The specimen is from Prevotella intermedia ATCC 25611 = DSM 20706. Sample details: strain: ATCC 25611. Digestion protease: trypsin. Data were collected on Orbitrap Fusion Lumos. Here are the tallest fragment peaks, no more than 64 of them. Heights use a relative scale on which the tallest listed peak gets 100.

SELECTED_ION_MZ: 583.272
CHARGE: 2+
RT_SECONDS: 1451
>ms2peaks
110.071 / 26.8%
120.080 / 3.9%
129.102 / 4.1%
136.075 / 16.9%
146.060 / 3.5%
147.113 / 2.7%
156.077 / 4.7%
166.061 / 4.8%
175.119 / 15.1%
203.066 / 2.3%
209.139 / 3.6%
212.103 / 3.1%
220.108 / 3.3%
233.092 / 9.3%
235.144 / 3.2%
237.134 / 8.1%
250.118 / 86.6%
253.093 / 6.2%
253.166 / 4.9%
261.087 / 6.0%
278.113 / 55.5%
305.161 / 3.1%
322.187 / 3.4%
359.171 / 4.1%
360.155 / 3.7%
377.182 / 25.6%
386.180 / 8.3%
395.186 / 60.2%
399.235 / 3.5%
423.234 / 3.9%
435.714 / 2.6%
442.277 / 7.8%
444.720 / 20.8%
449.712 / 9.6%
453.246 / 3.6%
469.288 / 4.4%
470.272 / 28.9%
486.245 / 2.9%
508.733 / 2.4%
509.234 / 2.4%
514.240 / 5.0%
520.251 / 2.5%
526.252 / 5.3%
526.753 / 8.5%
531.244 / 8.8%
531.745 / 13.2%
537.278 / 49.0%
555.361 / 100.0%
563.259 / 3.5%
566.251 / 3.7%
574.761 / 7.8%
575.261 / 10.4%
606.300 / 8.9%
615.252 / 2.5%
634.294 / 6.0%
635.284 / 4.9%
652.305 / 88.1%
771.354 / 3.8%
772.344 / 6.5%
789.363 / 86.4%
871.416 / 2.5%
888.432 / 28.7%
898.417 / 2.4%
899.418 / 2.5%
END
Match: NYVHDNTFR (almost certain)
Formula: C51H72N16O16
Calculated monoisotopic mass: 1164.5312 Da
Matched intensity: 72%
Cleavages seen: 8 of 8
Precursor neutral mass: 1164.529 Da
Order not shown by the fragments: none
What each peak is:
mz,ion
110.071,imm H
120.080,imm F
136.075,imm Y
175.119,y(1)
209.139,VH-28 internal
237.134,VH internal
250.118,a(2)
253.093,HD internal
261.087,b(2)-17
278.113,b(2)
305.161,y(2)-17
322.187,y(2)
359.171,b(3)-18
360.155,b(3)-17
377.182,b(3)
386.180,y(6)-18^2+
395.186,y(6)^2+
423.234,y(3)
435.714,y(7)-18^2+
444.720,y(7)^2+
486.245,a(4)
514.240,b(4)
520.251,y(4)-17
526.252,y(8)^2+
537.278,y(4)
574.761,precursor-17^2+
575.261,precursor-17^2+ M+1
634.294,y(5)-18
635.284,y(5)-17
652.305,y(5)
771.354,y(6)-18
772.344,y(6)-17
789.363,y(6)
888.432,y(7)